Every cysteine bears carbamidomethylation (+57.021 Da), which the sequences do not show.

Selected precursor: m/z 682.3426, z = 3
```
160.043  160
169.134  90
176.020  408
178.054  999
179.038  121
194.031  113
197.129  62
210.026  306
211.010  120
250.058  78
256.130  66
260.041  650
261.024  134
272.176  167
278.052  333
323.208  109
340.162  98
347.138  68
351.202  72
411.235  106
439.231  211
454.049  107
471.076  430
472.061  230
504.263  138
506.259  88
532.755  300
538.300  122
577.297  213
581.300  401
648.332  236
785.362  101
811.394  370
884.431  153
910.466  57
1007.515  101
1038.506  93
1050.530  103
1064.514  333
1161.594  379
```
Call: GGGPAVVSCVPGPVYAASSGQK, confident, 99%
Modifications: only the fixed ones | Theoretical neutral mass: 2044.0048 Da | Error: +0.6 ppm | Share of listed intensity explained: 36% | Cleavages seen: 11 of 21 | Specificity: one end was not made by the enzyme
Fragment assignments: 340.162 b5, 347.138 VSC internal, 351.202 VPGP internal, 411.235 a6, 439.231 b6, 504.263 y10++, 506.259 y5, 538.300 b7, 577.297 y6, 581.300 y12++, 648.332 y7, 785.362 b9, 811.394 y8, 884.431 b10, 910.466 y9, 1007.515 y10, 1038.506 b12, 1161.594 y12

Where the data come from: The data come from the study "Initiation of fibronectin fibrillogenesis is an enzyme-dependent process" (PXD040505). Material from Homo sapiens was analysed. Digested with trypsin. Fragmentation: HCD.